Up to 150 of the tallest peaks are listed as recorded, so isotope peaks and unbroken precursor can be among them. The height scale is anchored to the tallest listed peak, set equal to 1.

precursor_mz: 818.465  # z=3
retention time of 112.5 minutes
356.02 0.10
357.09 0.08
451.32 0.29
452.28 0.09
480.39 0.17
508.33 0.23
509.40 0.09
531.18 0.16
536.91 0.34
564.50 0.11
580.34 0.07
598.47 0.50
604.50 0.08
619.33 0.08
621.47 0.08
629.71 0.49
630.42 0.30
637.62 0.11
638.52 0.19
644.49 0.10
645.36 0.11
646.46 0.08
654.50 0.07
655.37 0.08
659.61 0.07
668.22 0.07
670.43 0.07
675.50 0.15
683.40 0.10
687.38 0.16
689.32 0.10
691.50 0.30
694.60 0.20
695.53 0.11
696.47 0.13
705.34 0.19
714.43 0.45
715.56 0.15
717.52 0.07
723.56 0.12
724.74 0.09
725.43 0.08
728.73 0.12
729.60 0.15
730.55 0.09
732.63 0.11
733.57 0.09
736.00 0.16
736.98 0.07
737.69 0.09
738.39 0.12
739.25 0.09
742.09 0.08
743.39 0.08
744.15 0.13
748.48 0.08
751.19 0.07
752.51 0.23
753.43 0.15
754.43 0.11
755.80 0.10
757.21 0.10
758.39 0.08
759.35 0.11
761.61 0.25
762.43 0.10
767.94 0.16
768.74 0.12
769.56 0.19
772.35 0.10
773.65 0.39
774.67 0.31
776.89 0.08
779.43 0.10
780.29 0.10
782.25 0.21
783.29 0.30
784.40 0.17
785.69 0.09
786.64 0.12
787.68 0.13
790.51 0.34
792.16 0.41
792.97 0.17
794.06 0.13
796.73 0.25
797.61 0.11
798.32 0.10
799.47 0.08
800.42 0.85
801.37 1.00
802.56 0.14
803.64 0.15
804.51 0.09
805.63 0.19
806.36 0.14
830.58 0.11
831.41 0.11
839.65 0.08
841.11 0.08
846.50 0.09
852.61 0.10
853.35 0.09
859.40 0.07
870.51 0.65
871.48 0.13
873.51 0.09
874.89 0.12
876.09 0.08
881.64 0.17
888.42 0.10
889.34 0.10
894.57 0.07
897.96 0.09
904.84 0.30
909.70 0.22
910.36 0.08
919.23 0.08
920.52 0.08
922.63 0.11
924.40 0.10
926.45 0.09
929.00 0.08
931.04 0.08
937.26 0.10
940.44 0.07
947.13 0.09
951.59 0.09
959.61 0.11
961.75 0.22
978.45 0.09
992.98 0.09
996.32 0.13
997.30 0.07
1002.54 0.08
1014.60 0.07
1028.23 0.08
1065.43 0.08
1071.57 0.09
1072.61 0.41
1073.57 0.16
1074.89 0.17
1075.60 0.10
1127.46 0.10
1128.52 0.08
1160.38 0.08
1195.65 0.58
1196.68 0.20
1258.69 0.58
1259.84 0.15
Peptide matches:
- (tmtpro)-LPSEDLLWPDIGVPIMVVR, probability 0.90
Mods: a TMTpro tag on the N-terminus | Chemical formula: C108[13C]7H186N24[15N]2O30S | Calculated mass: 2452.3724 Da | Matched intensity: 22% | Bond coverage: 9 of 18 | Protein's organism: Homo sapiens | Order not fixed by the main ion series: L1-S3, E4-D5, P9-D10, G12-V13, I15-R19
Fragment assignments: y8 at 870.51; b8 at 1258.69; y11 at 1195.65; y11^2 at 598.47; y6 at 714.43; b7 at 1072.61; b7^2 at 536.91; y12^2 at 691.50; y11 13C at 1196.68; b7 13C at 1073.57; b10^2 at 736.00; y6 13C at 715.56; b8 13C at 1259.84; y8 13C at 871.48; b6 at 959.61; b5 at 846.50; y16^2 at 926.45; b14^2 at 919.23

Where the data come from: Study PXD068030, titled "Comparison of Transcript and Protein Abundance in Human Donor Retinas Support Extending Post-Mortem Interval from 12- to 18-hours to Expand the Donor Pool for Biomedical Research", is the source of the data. The sample analysed here came from Homo sapiens. Conditions of this sample: material: retina (macular punch inferior to fovea); mixed in multiplex: post-mortem interval 12 h and 18 h, 7 donors; fraction: high pH fraction 31% acetonitrile. The protease used was trypsin. Instrument: Orbitrap Eclipse; fragmentation: CID. Fragment tolerance: 0.5 m/z.